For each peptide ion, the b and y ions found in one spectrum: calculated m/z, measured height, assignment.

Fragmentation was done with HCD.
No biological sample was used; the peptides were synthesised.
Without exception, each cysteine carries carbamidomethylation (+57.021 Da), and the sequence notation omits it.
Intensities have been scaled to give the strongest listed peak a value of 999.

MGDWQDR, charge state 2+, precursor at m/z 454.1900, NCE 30
mz = 175.119, intensity = 150, ann = y1
mz = 189.069, intensity = 100, ann = b2
mz = 290.146, intensity = 60, ann = y2
mz = 302.646, intensity = 10, ann = y4 2+
mz = 304.096, intensity = 90, ann = b3
mz = 418.204, intensity = 160, ann = y3
mz = 604.284, intensity = 410, ann = y4
mz = 719.311, intensity = 270, ann = y5
mz = 776.332, intensity = 999, ann = y6

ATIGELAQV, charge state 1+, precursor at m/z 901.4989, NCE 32
mz = 173.092, intensity = 187, ann = b2
mz = 246.145, intensity = 520, ann = y2
mz = 286.176, intensity = 125, ann = b3
mz = 317.182, intensity = 250, ann = y3
mz = 343.198, intensity = 479, ann = b4
mz = 430.266, intensity = 146, ann = y4
mz = 472.240, intensity = 999, ann = b5
mz = 559.309, intensity = 21, ann = y5
mz = 585.324, intensity = 458, ann = b6
mz = 616.330, intensity = 42, ann = y6
mz = 656.361, intensity = 375, ann = b7
mz = 729.414, intensity = 42, ann = y7
mz = 784.420, intensity = 146, ann = b8

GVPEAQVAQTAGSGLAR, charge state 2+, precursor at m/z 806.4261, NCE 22
mz = 246.156, intensity = 10, ann = y2
mz = 416.262, intensity = 20, ann = y4
mz = 454.230, intensity = 30, ann = b5
mz = 503.294, intensity = 10, ann = y5
mz = 560.315, intensity = 50, ann = y6
mz = 582.288, intensity = 30, ann = b6
mz = 631.352, intensity = 30, ann = y7
mz = 681.357, intensity = 70, ann = b7
mz = 728.381, intensity = 999, ann = y15 2+
mz = 732.400, intensity = 50, ann = y8
mz = 752.394, intensity = 30, ann = b8
mz = 860.458, intensity = 50, ann = y9
mz = 880.452, intensity = 20, ann = b9
mz = 931.496, intensity = 110, ann = y10
mz = 1030.564, intensity = 40, ann = y11
mz = 1052.537, intensity = 10, ann = b11
mz = 1158.623, intensity = 30, ann = y12
mz = 1229.660, intensity = 20, ann = y13

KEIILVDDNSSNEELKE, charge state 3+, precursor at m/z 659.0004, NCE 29
mz = 148.060, intensity = 999, ann = y1
mz = 258.145, intensity = 175, ann = b2
mz = 276.155, intensity = 684, ann = y2
mz = 371.229, intensity = 298, ann = b3
mz = 389.239, intensity = 228, ann = y3
mz = 424.703, intensity = 53, ann = y7 2+
mz = 484.313, intensity = 508, ann = b4
mz = 518.282, intensity = 175, ann = y4
mz = 564.301, intensity = 123, ann = b10 2+
mz = 597.397, intensity = 789, ann = b5
mz = 647.325, intensity = 316, ann = y5
mz = 696.465, intensity = 491, ann = b6
mz = 729.360, intensity = 53, ann = b13 2+
mz = 761.368, intensity = 245, ann = y6
mz = 793.881, intensity = 158, ann = b14 2+
mz = 811.492, intensity = 140, ann = b7
mz = 848.400, intensity = 544, ann = y7
mz = 850.423, intensity = 88, ann = b15 2+
mz = 914.470, intensity = 158, ann = b16 2+
mz = 926.519, intensity = 228, ann = b8
mz = 935.432, intensity = 245, ann = y8
mz = 1040.562, intensity = 140, ann = b9
mz = 1279.528, intensity = 70, ann = y11

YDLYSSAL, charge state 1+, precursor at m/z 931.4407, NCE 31
mz = 132.102, intensity = 30, ann = y1
mz = 203.139, intensity = 110, ann = y2
mz = 279.098, intensity = 919, ann = b2
mz = 290.171, intensity = 70, ann = y3
mz = 392.182, intensity = 999, ann = b3
mz = 540.266, intensity = 50, ann = y5
mz = 555.245, intensity = 40, ann = b4
mz = 642.277, intensity = 50, ann = b5
mz = 729.309, intensity = 30, ann = b6
mz = 800.346, intensity = 30, ann = b7

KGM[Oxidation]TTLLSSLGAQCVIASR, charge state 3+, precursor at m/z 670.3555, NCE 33
mz = 167.083, intensity = 10, ann = b3 2+
mz = 175.119, intensity = 679, ann = y1
mz = 186.124, intensity = 20, ann = b2
mz = 262.151, intensity = 390, ann = y2
mz = 268.131, intensity = 30, ann = b5 2+
mz = 324.673, intensity = 30, ann = b6 2+
mz = 333.188, intensity = 829, ann = y3
mz = 353.189, intensity = 50, ann = y6 2+
mz = 381.215, intensity = 220, ann = b7 2+
mz = 417.219, intensity = 80, ann = y7 2+
mz = 424.731, intensity = 70, ann = b8 2+
mz = 434.207, intensity = 20, ann = b4
mz = 446.272, intensity = 889, ann = y4
mz = 452.737, intensity = 30, ann = y8 2+
mz = 468.247, intensity = 40, ann = b9 2+
mz = 481.248, intensity = 10, ann = y9 2+
mz = 524.789, intensity = 30, ann = b10 2+
mz = 535.254, intensity = 90, ann = b5
mz = 537.790, intensity = 40, ann = y10 2+
mz = 545.341, intensity = 569, ann = y5
mz = 553.300, intensity = 160, ann = b11 2+
mz = 588.818, intensity = 30, ann = b12 2+
mz = 648.339, intensity = 719, ann = b6
mz = 705.371, intensity = 999, ann = y6
mz = 732.863, intensity = 70, ann = b14 2+
mz = 761.423, intensity = 270, ann = b7
mz = 833.430, intensity = 549, ann = y7
mz = 848.455, intensity = 110, ann = b8
mz = 904.467, intensity = 240, ann = y8
mz = 935.487, intensity = 320, ann = b9
mz = 961.488, intensity = 889, ann = y9
mz = 1048.571, intensity = 60, ann = b10
mz = 1074.572, intensity = 80, ann = y10
mz = 1105.592, intensity = 60, ann = b11
mz = 1161.604, intensity = 30, ann = y11
mz = 1176.629, intensity = 60, ann = b12
mz = 1248.636, intensity = 30, ann = y12

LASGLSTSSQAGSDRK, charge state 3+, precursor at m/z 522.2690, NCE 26
mz = 185.128, intensity = 170, ann = b2
mz = 272.160, intensity = 20, ann = b3
mz = 303.214, intensity = 30, ann = y2
mz = 329.182, intensity = 10, ann = b4
mz = 468.231, intensity = 10, ann = y9 2+
mz = 518.755, intensity = 40, ann = y10 2+
mz = 562.271, intensity = 200, ann = y11 2+
mz = 618.813, intensity = 50, ann = y12 2+
mz = 633.331, intensity = 30, ann = y6
mz = 647.323, intensity = 140, ann = y13 2+
mz = 690.839, intensity = 999, ann = y14 2+
mz = 726.358, intensity = 300, ann = y15 2+
mz = 848.422, intensity = 20, ann = y8
mz = 935.454, intensity = 20, ann = y9
mz = 1036.502, intensity = 10, ann = y10
mz = 1123.534, intensity = 10, ann = y11

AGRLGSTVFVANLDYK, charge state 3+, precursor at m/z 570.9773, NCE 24
mz = 147.113, intensity = 30, ann = y1
mz = 310.176, intensity = 120, ann = y2
mz = 322.180, intensity = 10, ann = b7 2+
mz = 371.714, intensity = 110, ann = b8 2+
mz = 411.721, intensity = 80, ann = y7 2+
mz = 425.203, intensity = 60, ann = y3
mz = 445.248, intensity = 220, ann = b9 2+
mz = 485.256, intensity = 190, ann = y8 2+
mz = 494.782, intensity = 120, ann = b10 2+
mz = 530.301, intensity = 30, ann = b11 2+
mz = 538.287, intensity = 60, ann = y4
mz = 542.305, intensity = 30, ann = b6
mz = 587.322, intensity = 10, ann = b12 2+
mz = 643.352, intensity = 320, ann = b7
mz = 643.864, intensity = 10, ann = b13 2+
mz = 652.330, intensity = 280, ann = y5
mz = 723.367, intensity = 999, ann = y6
mz = 742.421, intensity = 829, ann = b8
mz = 822.436, intensity = 500, ann = y7
mz = 889.489, intensity = 460, ann = b9
mz = 969.504, intensity = 500, ann = y8
mz = 988.557, intensity = 40, ann = b10

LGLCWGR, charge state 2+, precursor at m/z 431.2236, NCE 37
mz = 171.113, intensity = 190, ann = b2
mz = 175.119, intensity = 250, ann = y1
mz = 232.140, intensity = 180, ann = y2
mz = 284.197, intensity = 20, ann = b3
mz = 289.629, intensity = 40, ann = y4 2+
mz = 418.220, intensity = 400, ann = y3
mz = 578.250, intensity = 789, ann = y4
mz = 691.334, intensity = 240, ann = y5
mz = 748.356, intensity = 999, ann = y6

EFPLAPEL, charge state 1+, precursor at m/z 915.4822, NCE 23
mz = 277.118, intensity = 20, ann = b2
mz = 358.197, intensity = 739, ann = y3
mz = 374.171, intensity = 20, ann = b3
mz = 429.234, intensity = 160, ann = y4
mz = 487.255, intensity = 80, ann = b4
mz = 558.292, intensity = 999, ann = b5
mz = 639.371, intensity = 629, ann = y6
mz = 655.345, intensity = 20, ann = b6

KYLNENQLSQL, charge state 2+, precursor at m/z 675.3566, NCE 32
mz = 132.102, intensity = 200, ann = y1
mz = 260.160, intensity = 240, ann = y2
mz = 292.166, intensity = 100, ann = b2
mz = 347.193, intensity = 210, ann = y3
mz = 381.693, intensity = 210, ann = b6 2+
mz = 405.250, intensity = 330, ann = b3
mz = 445.722, intensity = 310, ann = b7 2+
mz = 502.264, intensity = 150, ann = b8 2+
mz = 519.293, intensity = 100, ann = b4
mz = 648.335, intensity = 210, ann = b5
mz = 762.378, intensity = 320, ann = b6
mz = 890.437, intensity = 999, ann = b7
mz = 1003.521, intensity = 400, ann = b8
mz = 1090.553, intensity = 250, ann = b9
mz = 1218.611, intensity = 60, ann = b10

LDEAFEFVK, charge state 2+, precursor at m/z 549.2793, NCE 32
mz = 147.113, intensity = 290, ann = y1
mz = 229.118, intensity = 999, ann = b2
mz = 246.181, intensity = 280, ann = y2
mz = 335.184, intensity = 40, ann = y5 2+
mz = 358.161, intensity = 180, ann = b3
mz = 393.250, intensity = 519, ann = y3
mz = 429.198, intensity = 60, ann = b4
mz = 522.292, intensity = 320, ann = y4
mz = 576.266, intensity = 30, ann = b5
mz = 669.361, intensity = 579, ann = y5
mz = 705.309, intensity = 20, ann = b6
mz = 740.398, intensity = 609, ann = y6
mz = 869.440, intensity = 679, ann = y7
mz = 984.467, intensity = 949, ann = y8